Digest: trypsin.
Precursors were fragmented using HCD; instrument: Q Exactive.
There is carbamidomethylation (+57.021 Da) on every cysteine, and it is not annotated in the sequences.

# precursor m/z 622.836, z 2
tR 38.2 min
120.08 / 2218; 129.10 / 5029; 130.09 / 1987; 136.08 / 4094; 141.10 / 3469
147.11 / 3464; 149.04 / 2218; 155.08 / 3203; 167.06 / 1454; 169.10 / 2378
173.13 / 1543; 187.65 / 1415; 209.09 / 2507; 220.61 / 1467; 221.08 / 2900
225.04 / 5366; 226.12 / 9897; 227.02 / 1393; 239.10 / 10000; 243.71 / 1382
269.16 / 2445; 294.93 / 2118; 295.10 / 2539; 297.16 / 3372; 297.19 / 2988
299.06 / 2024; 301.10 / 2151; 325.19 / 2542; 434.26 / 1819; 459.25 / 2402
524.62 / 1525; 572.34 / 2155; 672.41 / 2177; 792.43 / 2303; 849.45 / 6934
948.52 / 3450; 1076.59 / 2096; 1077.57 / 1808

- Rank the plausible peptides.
  1) APGAVGPYSQAVK [99%]

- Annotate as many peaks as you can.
  129.10 y1-H2O, 130.09 y1-NH3, 136.08 imm. Y, 141.10 a2, 147.11 y1, 169.10 b2, 226.12 b3, 269.16 a4, 297.16 b4, 325.19 internal-PGAV, 792.43 y7, 849.45 y8, 948.52 y9, 1076.59 y11

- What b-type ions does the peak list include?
  b2, b3 and b4.

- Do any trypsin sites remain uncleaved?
  Missed sites: 0.

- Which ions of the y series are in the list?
  y1, y7, y8, y9 and y11.